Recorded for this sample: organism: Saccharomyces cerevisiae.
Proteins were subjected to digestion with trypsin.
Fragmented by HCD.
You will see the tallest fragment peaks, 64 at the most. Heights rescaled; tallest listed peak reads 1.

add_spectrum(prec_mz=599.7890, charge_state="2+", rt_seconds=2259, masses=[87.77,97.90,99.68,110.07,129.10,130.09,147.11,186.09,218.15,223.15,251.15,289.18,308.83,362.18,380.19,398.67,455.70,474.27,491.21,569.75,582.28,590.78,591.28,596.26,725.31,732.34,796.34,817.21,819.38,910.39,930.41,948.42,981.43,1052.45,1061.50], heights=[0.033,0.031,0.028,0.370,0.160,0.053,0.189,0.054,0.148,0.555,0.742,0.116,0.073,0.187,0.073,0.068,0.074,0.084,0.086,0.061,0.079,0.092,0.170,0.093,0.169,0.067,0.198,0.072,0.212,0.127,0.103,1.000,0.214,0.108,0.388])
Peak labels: 110.07 = Imm-H, 129.10 = y1-H2O+, 130.09 = y1-NH3+, 147.11 = y1+, 186.09 = AN internal, 218.15 = y2+, 223.15 = a2+, 251.15 = b2+, 289.18 = y3+, 362.18 = b3-H2O+, 380.19 = b3+, 398.67 = b7++, 455.70 = b8++, 474.27 = y5+, 491.21 = b9++, 590.78 = prec-H2O++, 591.28 = prec-NH3++, 596.26 = b5+, 725.31 = b6+, 732.34 = y7+, 796.34 = b7+, 819.38 = y8+, 910.39 = b8+, 930.41 = y9-H2O+, 948.42 = y9+, 981.43 = b9+, 1052.45 = b10+, 1061.50 = y10+
Ranked matches:
- HLESEEANAAK [99%]
Mass error: +0.7 ppm; Explained intensity: 94%; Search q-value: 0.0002; Measured neutral mass: 1197.563 Da